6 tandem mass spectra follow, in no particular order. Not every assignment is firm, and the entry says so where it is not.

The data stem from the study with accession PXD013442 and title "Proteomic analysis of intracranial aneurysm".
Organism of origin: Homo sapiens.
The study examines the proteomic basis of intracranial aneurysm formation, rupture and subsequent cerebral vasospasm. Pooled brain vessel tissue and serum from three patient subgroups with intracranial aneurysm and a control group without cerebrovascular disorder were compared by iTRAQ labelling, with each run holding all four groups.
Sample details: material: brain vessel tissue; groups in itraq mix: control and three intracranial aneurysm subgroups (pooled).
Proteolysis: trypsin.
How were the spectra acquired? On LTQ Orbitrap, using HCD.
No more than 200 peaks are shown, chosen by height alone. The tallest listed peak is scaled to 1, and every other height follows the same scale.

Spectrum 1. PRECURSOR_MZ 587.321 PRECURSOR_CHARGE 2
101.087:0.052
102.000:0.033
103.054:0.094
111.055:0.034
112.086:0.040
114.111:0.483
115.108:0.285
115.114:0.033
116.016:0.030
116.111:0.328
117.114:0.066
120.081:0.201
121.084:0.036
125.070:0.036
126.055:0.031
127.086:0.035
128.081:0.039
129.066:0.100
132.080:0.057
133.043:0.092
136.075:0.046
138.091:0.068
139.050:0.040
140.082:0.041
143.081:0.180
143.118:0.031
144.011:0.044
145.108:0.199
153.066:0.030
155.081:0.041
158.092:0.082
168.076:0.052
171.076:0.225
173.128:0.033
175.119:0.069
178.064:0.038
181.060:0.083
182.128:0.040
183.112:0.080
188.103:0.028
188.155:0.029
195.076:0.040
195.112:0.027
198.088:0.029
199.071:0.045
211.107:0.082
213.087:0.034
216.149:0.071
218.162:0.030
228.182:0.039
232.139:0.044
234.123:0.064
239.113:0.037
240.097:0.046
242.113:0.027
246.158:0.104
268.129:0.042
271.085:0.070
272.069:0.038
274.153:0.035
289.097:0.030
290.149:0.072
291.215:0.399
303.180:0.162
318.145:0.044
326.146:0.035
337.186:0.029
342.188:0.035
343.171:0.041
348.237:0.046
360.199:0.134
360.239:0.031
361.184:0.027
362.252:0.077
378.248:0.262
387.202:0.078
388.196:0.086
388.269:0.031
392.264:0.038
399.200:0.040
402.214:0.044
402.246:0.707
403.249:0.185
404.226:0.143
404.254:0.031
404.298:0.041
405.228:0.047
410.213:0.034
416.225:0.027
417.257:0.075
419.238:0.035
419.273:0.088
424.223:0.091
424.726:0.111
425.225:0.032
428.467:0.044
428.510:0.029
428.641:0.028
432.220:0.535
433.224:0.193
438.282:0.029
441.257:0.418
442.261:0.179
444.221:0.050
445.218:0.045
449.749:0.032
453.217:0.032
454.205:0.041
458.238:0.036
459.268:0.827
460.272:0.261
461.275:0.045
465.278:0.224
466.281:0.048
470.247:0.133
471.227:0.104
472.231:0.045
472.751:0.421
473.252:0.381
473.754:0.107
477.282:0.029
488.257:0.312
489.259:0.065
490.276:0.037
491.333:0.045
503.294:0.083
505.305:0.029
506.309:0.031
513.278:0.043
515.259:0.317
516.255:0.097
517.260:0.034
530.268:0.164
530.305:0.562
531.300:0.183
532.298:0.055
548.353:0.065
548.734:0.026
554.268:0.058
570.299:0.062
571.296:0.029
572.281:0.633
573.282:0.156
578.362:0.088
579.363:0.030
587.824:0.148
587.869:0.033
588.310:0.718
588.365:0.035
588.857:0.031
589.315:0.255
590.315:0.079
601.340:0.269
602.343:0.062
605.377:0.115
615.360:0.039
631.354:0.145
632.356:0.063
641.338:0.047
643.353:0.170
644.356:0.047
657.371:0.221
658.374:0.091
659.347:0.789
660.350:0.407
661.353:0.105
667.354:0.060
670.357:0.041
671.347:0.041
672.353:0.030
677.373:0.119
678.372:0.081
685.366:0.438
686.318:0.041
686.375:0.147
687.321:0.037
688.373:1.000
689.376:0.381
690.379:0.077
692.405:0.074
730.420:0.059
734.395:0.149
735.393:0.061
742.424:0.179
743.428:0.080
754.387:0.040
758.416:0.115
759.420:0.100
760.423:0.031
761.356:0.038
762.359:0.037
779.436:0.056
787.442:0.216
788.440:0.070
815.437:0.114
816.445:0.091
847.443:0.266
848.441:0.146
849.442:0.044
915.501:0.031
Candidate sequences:
- (itraq4)-EP(ox)AAAATVQR | 0.30
Neutral mass: 1172.627 Da
Peak assignments:
y3: 402.246
reporter: 114.111
reporter: 116.111
reporter: 115.108
y8: 787.442
intact tag: 145.108
y3 13C: 403.249
a6: 643.353
y2: 303.180
a1: 246.158
y4: 503.294
y1-NH3: 158.092
b2: 387.202
y8 13C: 788.440
y1: 175.119
reporter: 117.114
a6 13C: 644.356
b6: 671.347
b7-H2O: 754.387
immonium R-NH3: 112.086
b3: 458.238
b1: 274.153
reporter: 115.114
y3 13C2: 404.254
b6 13C: 672.353

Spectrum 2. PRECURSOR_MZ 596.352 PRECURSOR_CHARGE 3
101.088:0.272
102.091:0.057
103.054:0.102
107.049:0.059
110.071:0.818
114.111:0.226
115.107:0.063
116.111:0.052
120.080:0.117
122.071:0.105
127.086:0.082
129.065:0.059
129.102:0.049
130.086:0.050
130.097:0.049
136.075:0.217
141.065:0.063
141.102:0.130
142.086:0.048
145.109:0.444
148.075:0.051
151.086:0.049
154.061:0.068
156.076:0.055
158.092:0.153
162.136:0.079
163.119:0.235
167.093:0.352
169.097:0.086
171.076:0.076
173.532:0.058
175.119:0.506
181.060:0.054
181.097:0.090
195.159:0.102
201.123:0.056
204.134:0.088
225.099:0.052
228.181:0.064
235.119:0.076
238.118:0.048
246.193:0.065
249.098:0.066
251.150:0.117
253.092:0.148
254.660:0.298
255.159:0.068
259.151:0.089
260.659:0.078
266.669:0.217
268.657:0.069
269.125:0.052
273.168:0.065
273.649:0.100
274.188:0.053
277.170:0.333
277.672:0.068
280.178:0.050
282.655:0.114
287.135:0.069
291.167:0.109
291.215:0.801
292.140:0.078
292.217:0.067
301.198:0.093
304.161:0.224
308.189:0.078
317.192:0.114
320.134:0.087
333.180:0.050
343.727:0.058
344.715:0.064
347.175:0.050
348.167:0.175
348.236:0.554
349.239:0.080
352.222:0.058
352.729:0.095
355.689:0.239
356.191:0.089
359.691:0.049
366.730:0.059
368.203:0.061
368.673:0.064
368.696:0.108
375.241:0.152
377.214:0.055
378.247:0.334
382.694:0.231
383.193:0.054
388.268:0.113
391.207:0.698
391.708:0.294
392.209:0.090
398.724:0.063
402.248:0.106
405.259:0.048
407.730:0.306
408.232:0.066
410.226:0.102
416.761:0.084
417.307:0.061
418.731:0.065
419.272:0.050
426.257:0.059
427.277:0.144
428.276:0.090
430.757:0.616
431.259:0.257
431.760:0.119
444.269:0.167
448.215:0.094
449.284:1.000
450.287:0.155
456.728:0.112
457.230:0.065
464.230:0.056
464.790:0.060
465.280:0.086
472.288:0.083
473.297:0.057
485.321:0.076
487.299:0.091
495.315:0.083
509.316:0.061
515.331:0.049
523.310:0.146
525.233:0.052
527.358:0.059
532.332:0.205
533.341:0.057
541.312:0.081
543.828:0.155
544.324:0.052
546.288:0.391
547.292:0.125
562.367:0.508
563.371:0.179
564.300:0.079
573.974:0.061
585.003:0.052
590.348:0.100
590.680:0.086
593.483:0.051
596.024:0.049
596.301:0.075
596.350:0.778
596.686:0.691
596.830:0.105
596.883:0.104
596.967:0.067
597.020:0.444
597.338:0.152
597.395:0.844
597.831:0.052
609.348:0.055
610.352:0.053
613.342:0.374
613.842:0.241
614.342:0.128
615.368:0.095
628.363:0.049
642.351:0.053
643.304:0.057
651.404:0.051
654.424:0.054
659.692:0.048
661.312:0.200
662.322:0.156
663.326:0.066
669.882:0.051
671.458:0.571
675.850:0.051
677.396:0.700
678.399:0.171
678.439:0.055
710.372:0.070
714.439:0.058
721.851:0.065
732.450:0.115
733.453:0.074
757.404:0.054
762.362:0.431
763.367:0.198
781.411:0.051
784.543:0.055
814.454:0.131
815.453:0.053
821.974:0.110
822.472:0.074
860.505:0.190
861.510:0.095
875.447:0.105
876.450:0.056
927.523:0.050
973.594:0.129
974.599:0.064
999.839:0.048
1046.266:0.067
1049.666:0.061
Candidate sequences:
- (itraq4)-K(itraq4)DTVQIHDITGK(itraq4) | 0.99
Formula: C70[13C]9H135N20[15N]3O23
Monoisotopic mass: 1786.0314 Da
Source protein: Fibrinogen gamma chain (FGG, P02679)
Residues: 166-177
Species: Homo sapiens
Neutral mass: 1786.034 Da
Termini: one end was not made by the enzyme
Peak assignments:
y3: 449.284
immonium H: 110.071
y1: 291.215
prec^3: 596.350
y5: 677.396
prec^3 13C: 596.686
b5^2: 430.757
y2: 348.236
y4: 562.367
intact tag: 145.109
b8^2: 613.342
y6^2: 407.730
b5^2 13C: 431.259
b8^2 13C: 613.842
reporter: 114.111
b2^2: 266.669
b2: 532.332
b5: 860.505
y4 13C: 563.371
y5 13C: 678.399
y3 13C: 450.287
y6: 814.454
b6: 973.594
b8^2 13C2: 614.342
b5^2 13C2: 431.760
b4: 732.450
b3^2: 317.192
prec-H2O^3: 590.348
b5 13C: 861.510
b3-H2O: 615.368
b6^2: 487.299
prec-H2O^3 13C: 590.680
y2 13C: 349.239
b3-H2O^2: 308.189
b4 13C: 733.453
y1 13C: 292.217
y6^2 13C: 408.232
b6 13C: 974.599
reporter: 115.107
y6-H2O^2: 398.724
b1: 417.307
b4^2: 366.730
b4-H2O: 714.439
b2 13C: 533.341
y1-NH3: 274.188
y6 13C: 815.453
reporter: 116.111
b9^2: 669.882
y10^2: 628.363

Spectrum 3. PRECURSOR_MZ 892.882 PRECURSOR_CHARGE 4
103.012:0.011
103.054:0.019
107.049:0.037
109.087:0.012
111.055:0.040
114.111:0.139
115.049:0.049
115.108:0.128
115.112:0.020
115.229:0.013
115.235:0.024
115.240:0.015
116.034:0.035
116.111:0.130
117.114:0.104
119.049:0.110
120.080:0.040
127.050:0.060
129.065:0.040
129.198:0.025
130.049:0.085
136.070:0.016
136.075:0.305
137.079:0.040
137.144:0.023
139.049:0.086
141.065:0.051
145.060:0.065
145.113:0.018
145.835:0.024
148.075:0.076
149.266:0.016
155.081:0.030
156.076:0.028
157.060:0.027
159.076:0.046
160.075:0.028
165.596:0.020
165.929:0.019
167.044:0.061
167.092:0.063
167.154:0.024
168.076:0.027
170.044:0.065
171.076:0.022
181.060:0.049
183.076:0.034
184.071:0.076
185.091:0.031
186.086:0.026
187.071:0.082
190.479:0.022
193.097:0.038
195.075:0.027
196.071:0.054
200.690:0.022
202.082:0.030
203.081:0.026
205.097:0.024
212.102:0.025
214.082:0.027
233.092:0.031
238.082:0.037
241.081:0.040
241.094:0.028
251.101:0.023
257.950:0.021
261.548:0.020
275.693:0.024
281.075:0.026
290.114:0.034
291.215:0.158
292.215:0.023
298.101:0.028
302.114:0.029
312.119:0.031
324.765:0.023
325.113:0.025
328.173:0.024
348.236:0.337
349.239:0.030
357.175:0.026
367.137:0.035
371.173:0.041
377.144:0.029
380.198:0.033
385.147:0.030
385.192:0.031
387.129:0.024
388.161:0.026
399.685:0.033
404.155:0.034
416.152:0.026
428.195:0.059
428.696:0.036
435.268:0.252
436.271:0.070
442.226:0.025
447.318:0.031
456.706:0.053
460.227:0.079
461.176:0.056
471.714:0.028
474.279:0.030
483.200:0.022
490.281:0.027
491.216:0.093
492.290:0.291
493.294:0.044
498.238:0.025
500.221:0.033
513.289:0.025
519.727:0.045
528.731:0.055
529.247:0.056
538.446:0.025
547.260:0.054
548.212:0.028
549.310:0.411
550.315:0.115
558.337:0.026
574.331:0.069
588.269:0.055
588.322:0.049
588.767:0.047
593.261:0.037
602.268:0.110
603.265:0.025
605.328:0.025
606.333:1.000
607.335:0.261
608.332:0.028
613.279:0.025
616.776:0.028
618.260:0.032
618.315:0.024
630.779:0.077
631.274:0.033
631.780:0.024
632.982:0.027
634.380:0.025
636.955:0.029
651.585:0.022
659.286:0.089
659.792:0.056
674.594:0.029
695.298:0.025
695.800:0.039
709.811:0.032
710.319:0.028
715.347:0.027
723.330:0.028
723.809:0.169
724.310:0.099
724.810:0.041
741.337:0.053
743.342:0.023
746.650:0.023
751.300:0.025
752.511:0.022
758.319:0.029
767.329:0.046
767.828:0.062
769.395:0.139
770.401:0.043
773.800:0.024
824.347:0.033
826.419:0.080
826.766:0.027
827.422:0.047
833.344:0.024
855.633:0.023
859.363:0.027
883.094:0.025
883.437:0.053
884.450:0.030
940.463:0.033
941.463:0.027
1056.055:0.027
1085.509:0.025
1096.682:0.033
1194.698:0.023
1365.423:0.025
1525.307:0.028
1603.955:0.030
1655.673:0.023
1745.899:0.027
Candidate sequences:
- (itraq4)-GGSGGSH(cam)GGGSGFGGESGGSYGGGEEASGSGGGYGGGSGK(itraq4) | 0.90
Formula: C137[13C]6H210N46[15N]2O60
Monoisotopic mass: 3567.4999 Da
Source protein: Keratin, type I cytoskeletal 9 (KRT9, P35527)
Residues: 580-619
Species: Homo sapiens
Neutral mass: 3567.499 Da
Peak assignments:
y6: 606.333
y5: 549.310
y2: 348.236
immonium Y: 136.075
y4: 492.290
y6 13C: 607.335
y3: 435.268
b16^2: 723.809
y1: 291.215
y7: 769.395
reporter: 114.111
reporter: 116.111
reporter: 115.108
y5 13C: 550.315
b13^2: 602.268
reporter: 117.114
b16^2 13C: 724.310
b11-H2O^2: 491.216
b15^2: 659.286
GE internal: 187.071
y8: 826.419
b5: 460.227
b14^2: 630.779
GSG-H2O internal: 184.071
y3 13C: 436.271
GS internal: 145.060
b17^2 13C: 767.828
GS-H2O internal: 127.050
b9^2: 428.195
b6-H2O: 529.247
b15^2 13C: 659.792
b12^2: 528.731
b6: 547.260
y9: 883.437
b7: 741.337
b10^2: 456.706
AS-H2O internal: 141.065
y6-H2O: 588.322
GG internal: 115.049
y8 13C: 827.422
AS internal: 159.076
b17^2: 767.329
b12-H2O^2: 519.727
y4 13C: 493.294
y7 13C: 770.401
b16^2 13C2: 724.810
b7^2: 371.173
immonium F: 120.080
immonium Y 13C: 137.079
b13-H2O^2: 593.261
b9^2 13C: 428.696
b11^2: 500.221
b8^2: 399.685
y10: 940.463
b19^2: 824.347
SY-H2O internal: 233.092
b4-H2O: 385.192
GSG internal: 202.082
y4-H2O: 474.279
y2 13C: 349.239
b17-H2O^2: 758.319
b7-H2O: 723.330
y6 13C2: 608.332
y10 13C: 941.463
y9^2: 442.226
y14-NH3^2: 613.279
GF internal: 205.097
b3-H2O: 328.173
SY internal: 251.101
y38^2: 1655.673
y1 13C: 292.215
reporter: 115.112

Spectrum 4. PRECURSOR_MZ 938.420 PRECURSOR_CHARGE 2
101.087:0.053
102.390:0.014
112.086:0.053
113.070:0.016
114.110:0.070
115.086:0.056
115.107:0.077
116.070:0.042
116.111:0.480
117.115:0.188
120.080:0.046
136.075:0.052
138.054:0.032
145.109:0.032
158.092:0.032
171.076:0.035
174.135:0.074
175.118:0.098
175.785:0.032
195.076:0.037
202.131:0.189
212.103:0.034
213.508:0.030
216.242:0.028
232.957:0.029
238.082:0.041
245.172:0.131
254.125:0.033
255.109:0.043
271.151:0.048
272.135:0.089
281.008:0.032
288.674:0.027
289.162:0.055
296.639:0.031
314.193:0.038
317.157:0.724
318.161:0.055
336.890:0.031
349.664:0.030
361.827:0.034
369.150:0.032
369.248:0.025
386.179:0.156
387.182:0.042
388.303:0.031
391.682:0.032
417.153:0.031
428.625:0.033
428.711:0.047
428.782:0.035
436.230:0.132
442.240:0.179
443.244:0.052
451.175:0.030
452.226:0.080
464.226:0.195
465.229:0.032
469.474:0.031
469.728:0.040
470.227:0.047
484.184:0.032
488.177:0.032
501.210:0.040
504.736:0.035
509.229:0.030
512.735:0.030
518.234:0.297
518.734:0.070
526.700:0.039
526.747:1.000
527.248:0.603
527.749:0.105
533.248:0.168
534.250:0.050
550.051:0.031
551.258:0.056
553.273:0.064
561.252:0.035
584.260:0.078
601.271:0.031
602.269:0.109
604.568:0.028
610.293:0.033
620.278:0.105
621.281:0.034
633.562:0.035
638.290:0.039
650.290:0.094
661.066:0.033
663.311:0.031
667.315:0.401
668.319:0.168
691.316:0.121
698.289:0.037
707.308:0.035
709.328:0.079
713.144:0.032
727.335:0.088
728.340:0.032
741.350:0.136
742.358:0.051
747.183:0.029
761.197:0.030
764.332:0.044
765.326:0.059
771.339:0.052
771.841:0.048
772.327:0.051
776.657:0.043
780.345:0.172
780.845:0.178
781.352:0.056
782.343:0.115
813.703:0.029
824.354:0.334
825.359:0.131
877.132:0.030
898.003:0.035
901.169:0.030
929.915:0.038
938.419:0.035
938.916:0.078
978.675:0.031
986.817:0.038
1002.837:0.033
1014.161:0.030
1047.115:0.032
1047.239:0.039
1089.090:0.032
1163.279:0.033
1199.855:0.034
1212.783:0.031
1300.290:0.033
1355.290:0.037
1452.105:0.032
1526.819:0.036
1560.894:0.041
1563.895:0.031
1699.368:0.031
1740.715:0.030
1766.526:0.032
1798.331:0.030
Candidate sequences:
- (itraq4)-GDFSSAN(deam)NRDNTYNR | 0.99
Formula: C73[13C]3H114N25[15N]O30
Monoisotopic mass: 1874.8265 Da
Source protein: Fibrinogen alpha chain (FGA, P02671)
Residues: 115-129
Species: Homo sapiens
Neutral mass: 1874.825 Da
Peak assignments:
y8^2: 526.747
b2: 317.157
y8^2 13C: 527.248
reporter: 116.111
y5: 667.315
b7: 824.354
y8-NH3^2: 518.234
b3: 464.226
b1: 202.131
reporter: 117.115
y13^2 13C: 780.845
y13^2: 780.345
b4-H2O: 533.248
y5 13C: 668.319
N(deam)NR internal: 386.179
a3: 436.230
b7 13C: 825.359
b6-H2O: 691.316
y6: 782.343
b5-H2O: 620.278
y8^2 13C2: 527.749
y1: 175.118
y5-NH3: 650.290
y2-NH3: 272.135
y3: 452.226
b6: 709.328
y9^2: 584.260
reporter: 115.107
a1: 174.135
reporter: 114.110
y8-NH3^2 13C: 518.734
y4: 553.273
b4: 551.258
y13^2 13C2: 781.352
b2 13C: 318.161
y2: 289.162
immonium R-NH3: 112.086
y13-H2O^2: 771.339
immonium Y: 136.075
b4-H2O 13C: 534.250
y2-H2O: 271.151
y13-H2O^2 13C: 771.841
y7^2 13C: 470.227
immonium F: 120.080
y6-H2O: 764.332
N(deam)NR internal 13C: 387.182
y7^2: 469.728
b5: 638.290
prec-NH3^2: 929.915
prec^2: 938.419
b5-H2O 13C: 621.281
a5: 610.293
intact tag: 145.109
y1-NH3: 158.092
b3 13C: 465.229

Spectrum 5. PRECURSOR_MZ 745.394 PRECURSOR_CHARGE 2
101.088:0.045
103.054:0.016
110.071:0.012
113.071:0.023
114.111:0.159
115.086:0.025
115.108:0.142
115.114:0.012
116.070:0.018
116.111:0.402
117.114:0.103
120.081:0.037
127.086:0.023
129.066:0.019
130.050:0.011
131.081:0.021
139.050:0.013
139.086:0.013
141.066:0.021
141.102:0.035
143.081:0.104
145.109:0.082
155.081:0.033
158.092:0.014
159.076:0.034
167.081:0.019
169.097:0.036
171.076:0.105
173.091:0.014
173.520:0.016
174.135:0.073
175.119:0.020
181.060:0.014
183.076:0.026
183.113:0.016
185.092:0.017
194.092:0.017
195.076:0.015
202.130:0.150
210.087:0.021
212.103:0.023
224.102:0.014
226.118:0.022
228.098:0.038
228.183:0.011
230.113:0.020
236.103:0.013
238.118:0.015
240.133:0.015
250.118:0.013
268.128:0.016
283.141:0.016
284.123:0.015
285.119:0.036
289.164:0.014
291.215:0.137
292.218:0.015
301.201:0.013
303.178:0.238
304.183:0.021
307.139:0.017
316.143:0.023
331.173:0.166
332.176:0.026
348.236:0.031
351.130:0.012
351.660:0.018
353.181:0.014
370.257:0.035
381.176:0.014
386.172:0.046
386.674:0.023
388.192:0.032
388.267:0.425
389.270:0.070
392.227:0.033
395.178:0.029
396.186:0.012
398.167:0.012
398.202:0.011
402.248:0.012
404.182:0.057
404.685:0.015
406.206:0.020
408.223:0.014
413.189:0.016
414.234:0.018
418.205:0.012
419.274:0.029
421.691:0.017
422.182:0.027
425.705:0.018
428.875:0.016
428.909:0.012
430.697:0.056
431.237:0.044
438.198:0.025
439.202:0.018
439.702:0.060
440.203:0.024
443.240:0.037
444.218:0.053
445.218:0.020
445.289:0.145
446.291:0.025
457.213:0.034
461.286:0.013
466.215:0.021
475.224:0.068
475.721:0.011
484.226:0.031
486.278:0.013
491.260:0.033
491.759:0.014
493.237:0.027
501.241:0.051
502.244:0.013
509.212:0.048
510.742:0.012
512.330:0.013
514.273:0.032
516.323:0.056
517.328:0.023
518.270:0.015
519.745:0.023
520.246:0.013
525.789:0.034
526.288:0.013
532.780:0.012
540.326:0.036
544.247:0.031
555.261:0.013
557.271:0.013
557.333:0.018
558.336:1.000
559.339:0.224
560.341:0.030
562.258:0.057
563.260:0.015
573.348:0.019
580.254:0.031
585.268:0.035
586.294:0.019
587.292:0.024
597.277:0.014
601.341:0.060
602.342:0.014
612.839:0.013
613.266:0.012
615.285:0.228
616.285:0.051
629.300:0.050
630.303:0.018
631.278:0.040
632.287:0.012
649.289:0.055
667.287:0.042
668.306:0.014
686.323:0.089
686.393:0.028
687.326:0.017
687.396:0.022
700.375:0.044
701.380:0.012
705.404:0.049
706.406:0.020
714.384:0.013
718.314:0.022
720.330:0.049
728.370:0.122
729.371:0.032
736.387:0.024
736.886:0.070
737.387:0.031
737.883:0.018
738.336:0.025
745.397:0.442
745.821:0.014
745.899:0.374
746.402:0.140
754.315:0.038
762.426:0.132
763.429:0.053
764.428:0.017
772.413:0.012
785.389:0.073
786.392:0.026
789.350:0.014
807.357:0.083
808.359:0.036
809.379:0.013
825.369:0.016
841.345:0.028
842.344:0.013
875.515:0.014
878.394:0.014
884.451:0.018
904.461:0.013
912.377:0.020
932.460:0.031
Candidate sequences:
- (itraq4)-GEP(ox)GNIGFP(ox)GPK(itraq4) | 0.75
Neutral mass: 1488.773 Da
Peak assignments:
y4: 558.336
prec^2: 745.397
y2: 388.267
reporter: 116.111
prec^2 13C: 745.899
a2: 303.178
b5: 615.285
y4 13C: 559.339
b2: 331.173
reporter: 114.111
b1: 202.130
y3: 445.289
reporter: 115.108
prec^2 13C2: 746.402
y1: 291.215
y6: 762.426
b6: 728.370
P(ox)G internal: 171.076
P(ox)G-CO internal: 143.081
reporter: 117.114
intact tag: 145.109
a1: 174.135
b7: 785.389
y2 13C: 389.270
prec-NH3^2: 736.886
y6 13C: 763.429
b3: 444.218
b4: 501.241
b5 13C: 616.285
y5: 705.404
a6: 700.375
immonium F: 120.081
y4-H2O: 540.326
P(ox)GN internal: 285.119
y2-H2O: 370.257
GP internal: 155.081
b6 13C: 729.371
prec-NH3^2 13C: 737.387
b8: 932.460
y4 13C2: 560.341
b7 13C: 786.392
b2 13C: 332.176
y3 13C: 446.291
a5: 587.292
prec-H2O^2: 736.387
GP-CO internal: 127.086
a2 13C: 304.183
y5 13C: 706.406
b3 13C: 445.218
prec-NH3^2 13C2: 737.883
y6 13C2: 764.428
P(ox)GP internal: 268.128
y1 13C: 292.218
y7: 875.515
b5-H2O: 597.277
b4 13C: 502.244
a8: 904.461
a6 13C: 701.380
reporter: 115.114
P(ox)GNI internal: 398.202

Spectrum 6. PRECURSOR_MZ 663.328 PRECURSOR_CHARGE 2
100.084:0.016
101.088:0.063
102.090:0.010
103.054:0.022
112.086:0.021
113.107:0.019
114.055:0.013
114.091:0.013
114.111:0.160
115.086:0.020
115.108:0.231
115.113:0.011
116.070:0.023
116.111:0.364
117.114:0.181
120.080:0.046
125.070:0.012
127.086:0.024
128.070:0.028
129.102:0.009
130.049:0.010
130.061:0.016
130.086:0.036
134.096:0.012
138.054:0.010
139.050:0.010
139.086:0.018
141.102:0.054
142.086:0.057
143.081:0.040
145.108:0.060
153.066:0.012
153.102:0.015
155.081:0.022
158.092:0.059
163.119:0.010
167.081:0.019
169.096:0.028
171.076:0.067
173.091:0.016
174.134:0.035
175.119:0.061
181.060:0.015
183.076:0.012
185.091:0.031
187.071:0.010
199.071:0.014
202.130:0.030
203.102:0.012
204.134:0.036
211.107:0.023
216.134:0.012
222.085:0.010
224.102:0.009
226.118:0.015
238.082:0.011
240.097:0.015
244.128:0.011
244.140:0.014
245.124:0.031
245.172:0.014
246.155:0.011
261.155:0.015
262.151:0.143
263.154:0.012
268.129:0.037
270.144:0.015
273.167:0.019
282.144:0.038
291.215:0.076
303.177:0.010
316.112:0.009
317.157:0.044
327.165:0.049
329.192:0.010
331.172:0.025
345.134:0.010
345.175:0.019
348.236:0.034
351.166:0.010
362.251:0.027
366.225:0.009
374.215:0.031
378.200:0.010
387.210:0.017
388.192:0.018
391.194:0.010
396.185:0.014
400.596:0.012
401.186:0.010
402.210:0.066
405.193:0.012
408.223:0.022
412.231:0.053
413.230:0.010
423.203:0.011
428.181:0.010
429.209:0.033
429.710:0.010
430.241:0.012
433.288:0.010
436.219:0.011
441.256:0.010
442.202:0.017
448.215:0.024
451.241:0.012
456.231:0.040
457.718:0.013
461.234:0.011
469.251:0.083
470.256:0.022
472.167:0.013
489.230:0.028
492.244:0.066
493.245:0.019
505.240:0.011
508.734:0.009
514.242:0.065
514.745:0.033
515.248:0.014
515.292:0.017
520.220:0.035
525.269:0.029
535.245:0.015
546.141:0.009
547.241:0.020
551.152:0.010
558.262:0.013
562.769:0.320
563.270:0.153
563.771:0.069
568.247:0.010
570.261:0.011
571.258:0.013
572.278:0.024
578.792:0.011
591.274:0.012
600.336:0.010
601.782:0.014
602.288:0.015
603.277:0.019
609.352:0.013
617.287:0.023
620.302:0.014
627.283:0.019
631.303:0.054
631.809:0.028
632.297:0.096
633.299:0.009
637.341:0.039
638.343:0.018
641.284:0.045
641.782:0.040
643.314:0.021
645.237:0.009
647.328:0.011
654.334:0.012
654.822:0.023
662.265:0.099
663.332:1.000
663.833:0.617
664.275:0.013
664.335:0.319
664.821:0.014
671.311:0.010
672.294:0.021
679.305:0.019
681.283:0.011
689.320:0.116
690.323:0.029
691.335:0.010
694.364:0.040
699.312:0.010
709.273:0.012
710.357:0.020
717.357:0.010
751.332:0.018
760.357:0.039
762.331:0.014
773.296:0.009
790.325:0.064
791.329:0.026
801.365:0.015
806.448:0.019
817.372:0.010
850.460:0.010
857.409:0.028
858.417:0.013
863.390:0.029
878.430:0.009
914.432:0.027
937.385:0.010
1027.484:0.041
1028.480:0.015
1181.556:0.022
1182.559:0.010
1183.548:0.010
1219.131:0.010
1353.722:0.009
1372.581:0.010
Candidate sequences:
- (itraq4)-GPP(ox)GP(ox)QGDP(ox)GVR | 0.35
Neutral mass: 1324.641 Da
Peak assignments:
prec^2: 663.332
prec^2 13C: 663.833
reporter: 116.111
y11^2: 562.769
prec^2 13C2: 664.335
reporter: 115.108
reporter: 117.114
reporter: 114.111
y11^2 13C: 563.270
b4: 469.251
y11^2 13C2: 563.771
y10^2: 514.242
y1: 175.119
intact tag: 145.108
y1-NH3: 158.092
b3: 412.231
y10: 1027.484
PP(ox)G internal: 268.129
a1: 174.134
y10^2 13C: 514.745
y8^2: 429.209
b1: 202.130
y8: 857.409
y9: 914.432
prec-NH3^2: 654.822
b4 13C: 470.256
immonium R-NH3: 112.086
b6: 710.357
y10 13C: 1028.480
P(ox)GV internal: 270.144
y10^2 13C2: 515.248
y8 13C: 858.417
y9^2: 457.718
b4-H2O: 451.241
y10-H2O^2: 505.240
reporter: 115.113
y8^2 13C: 429.710
a4: 441.256